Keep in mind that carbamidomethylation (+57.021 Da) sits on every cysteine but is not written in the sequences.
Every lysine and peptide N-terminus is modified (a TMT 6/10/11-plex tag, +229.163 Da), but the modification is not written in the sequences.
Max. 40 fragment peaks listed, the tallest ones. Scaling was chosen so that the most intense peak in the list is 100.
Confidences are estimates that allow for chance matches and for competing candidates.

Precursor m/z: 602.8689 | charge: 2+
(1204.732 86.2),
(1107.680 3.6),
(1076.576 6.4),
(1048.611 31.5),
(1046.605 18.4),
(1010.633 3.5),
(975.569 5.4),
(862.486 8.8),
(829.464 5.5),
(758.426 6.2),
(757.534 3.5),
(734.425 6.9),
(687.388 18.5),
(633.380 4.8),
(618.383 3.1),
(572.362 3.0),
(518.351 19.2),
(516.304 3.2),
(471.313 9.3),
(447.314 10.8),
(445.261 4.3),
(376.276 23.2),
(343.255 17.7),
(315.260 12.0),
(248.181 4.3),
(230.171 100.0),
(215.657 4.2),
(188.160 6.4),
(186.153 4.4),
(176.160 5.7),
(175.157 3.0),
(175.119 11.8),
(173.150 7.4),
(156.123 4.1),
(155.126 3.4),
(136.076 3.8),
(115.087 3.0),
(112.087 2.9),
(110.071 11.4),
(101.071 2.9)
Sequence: LQTDAAK - 0.99
Modified residues: only the fixed ones
Formula: C47[13C]8H95N11[15N]2O16
Explained intensity: 68%
Cleavages seen: 6 of 6
Protein match: Nesprin-1 (SYNE1, Q8NF91)
Order not fixed by the main ion series: none
Fragment matches: imm Q = 101.071, whole tag = 230.171, a1 = 315.260, b1 = 343.255, y1 = 376.276, y2 = 447.314, b2 = 471.313, y3 = 518.351, b3 = 572.362, y4 = 633.380, b4 = 687.388, y5 = 734.425, b5 = 758.426, b6 = 829.464, y6 = 862.486, prec = 1204.732

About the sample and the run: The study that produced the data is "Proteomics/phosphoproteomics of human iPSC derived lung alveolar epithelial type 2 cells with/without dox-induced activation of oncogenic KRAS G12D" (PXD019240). Derived from Homo sapiens. Experimental condition: strain: iPSC line with NKX2-1 GFP and SFTPC tdTomato reporters; material: iPSC-derived alveolar epithelial type 2 cells; genotype: doxycycline-inducible KRAS G12D in AAVS1; extract: whole proteome; tmt mix: doxycycline vs vehicle. Protein digestion was performed with trypsin. Instrument = Q Exactive HF-X. Peaks come from MaxQuant's processed lists, in which most multiply charged fragments are given as 1+.